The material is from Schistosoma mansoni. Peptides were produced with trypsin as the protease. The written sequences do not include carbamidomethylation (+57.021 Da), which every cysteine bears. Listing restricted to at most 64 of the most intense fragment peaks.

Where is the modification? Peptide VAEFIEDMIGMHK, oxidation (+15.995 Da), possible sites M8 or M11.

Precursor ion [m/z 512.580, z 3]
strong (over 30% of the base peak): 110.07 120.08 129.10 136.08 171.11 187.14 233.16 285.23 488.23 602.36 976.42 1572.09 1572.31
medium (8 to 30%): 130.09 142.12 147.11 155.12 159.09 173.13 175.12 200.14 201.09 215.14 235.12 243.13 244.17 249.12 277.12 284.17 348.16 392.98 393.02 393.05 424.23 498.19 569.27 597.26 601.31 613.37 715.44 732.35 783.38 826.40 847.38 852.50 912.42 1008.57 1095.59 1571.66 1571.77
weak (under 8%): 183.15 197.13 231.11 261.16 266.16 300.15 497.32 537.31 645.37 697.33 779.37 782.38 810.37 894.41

site: M11 | peptide: VAEFIEDMIGM(ox)HK. Judged by y(4) at 488.23 and y(5) at 601.31, the fit is to M11 and not to M8.

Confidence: very strong, 99%
Peaks accounted for: 147.11: y(1), 284.17: y(2), 488.23: y(4), 601.31: y(5), 732.35: y(6), 847.38: y(7), 976.42: y(8), 171.11: b(2), 300.15: b(3), 129.10: y(1)-18, 130.09: y(1)-17, 266.16: y(2)-18, 424.23: y(4)-64, 537.31: y(5)-64, 783.38: y(7)-64, 912.42: y(8)-64, 348.16: int. AEF, 110.07: immonium H, 120.08: immonium F